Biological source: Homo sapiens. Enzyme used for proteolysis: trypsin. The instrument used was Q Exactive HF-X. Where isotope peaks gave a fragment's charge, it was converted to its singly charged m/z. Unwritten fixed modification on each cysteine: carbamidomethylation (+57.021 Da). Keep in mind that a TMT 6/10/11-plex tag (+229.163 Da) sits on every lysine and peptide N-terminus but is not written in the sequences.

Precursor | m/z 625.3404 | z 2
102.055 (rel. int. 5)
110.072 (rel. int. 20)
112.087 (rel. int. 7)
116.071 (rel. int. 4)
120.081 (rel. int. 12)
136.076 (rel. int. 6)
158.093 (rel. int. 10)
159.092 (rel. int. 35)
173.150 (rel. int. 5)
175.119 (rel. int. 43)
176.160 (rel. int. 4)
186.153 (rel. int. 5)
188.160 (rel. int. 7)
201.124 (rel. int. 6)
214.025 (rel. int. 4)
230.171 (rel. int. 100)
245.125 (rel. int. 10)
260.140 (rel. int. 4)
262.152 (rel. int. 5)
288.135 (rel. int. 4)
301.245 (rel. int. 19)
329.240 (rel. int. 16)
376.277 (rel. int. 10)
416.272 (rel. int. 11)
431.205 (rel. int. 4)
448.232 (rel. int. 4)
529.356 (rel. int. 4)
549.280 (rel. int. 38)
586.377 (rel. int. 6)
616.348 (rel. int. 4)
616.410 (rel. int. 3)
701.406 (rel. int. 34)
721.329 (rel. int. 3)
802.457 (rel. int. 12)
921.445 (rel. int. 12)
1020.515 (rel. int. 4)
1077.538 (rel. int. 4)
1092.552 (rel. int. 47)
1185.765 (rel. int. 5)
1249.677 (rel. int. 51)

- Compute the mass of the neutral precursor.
  1248.666 Da; that is (m/z − 1.00728) times 2.

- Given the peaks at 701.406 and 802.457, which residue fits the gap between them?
  It works out to 101.051, which fits threonine (T) (residue mass 101.048).

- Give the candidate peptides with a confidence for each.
  VSLGDTWSR
Match probability: 99%

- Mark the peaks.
  y1 = 175.119; y2 = 262.152; y3 = 448.232; y4 = 549.280; y6 = 721.329; y8 = 921.445; b1 = 329.240; b2 = 416.272; b3 = 529.356; b4 = 586.377; b5 = 701.406; b6 = 802.457; y1-NH3 = 158.093; y2-NH3 = 245.125; y3-NH3 = 431.205; a1 = 301.245; precursor = 1249.677; int(SL) = 201.124; int(TW-CO) = 260.140; int(TW) = 288.135; immonium R-NH3 = 112.087; immonium W = 159.092; whole tag = 230.171

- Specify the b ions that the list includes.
  b1, b2, b3, b4, b5 and b6.